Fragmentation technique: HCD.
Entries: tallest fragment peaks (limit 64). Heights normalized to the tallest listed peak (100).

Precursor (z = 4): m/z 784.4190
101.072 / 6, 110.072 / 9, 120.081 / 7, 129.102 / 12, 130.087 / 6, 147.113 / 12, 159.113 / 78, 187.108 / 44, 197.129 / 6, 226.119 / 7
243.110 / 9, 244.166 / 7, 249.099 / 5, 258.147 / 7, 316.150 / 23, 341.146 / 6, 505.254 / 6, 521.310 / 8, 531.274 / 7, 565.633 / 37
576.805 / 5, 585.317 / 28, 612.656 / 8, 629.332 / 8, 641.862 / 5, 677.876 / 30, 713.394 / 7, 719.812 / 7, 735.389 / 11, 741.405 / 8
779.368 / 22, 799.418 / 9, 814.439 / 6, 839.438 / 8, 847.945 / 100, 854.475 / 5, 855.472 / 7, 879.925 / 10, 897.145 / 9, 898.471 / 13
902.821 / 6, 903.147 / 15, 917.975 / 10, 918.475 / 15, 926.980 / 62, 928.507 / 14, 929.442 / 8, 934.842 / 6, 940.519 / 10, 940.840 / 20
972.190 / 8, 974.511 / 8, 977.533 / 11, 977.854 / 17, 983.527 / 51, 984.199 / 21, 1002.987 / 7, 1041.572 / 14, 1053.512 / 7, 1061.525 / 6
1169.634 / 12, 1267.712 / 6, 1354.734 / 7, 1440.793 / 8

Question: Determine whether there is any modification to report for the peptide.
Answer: No modifications to list.

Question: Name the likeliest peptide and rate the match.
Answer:
#1 SVEIQRTLNQLGTPQDSPELRQQLQQK [very high]

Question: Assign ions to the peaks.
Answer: 847.945 -> y14^2+; 159.113 -> a2; 926.980 -> y16^2+; 983.527 -> y17^2+; 187.108 -> b2; 565.633 -> y14^3+; 677.876 -> y11^2+; 585.317 -> b10^2+; 316.150 -> b3; 918.475 -> y16-17^2+; 903.147 -> y23^3+ 13C; 1041.572 -> b9; 898.471 -> y15^2+; 147.113 -> y1; 1169.634 -> b10; 129.102 -> y1-18; 735.389 -> y12^2+; 940.519 -> y24^3+; 917.975 -> y16-18^2+; 799.418 -> y13^2+; 243.110 -> internal NQ; 839.438 -> y14-17^2+; 1440.793 -> b13; 521.310 -> y8^2+; 226.119 -> internal PQ; 713.394 -> b6; 1354.734 -> y11; 258.147 -> y2-17; 130.087 -> y1-17; 101.072 -> imm. Q; 1267.712 -> y10; 902.821 -> y23^3+; 341.146 -> internal PQD; 814.439 -> b7; 576.805 -> b10-17^2+; 641.862 -> b11^2+

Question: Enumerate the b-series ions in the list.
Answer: b2, b3, b6, b7, b9, b10, b11 and b13.

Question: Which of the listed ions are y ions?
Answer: y1, y8, y10, y11, y12, y13, y14, y15, y16, y17, y23 and y24.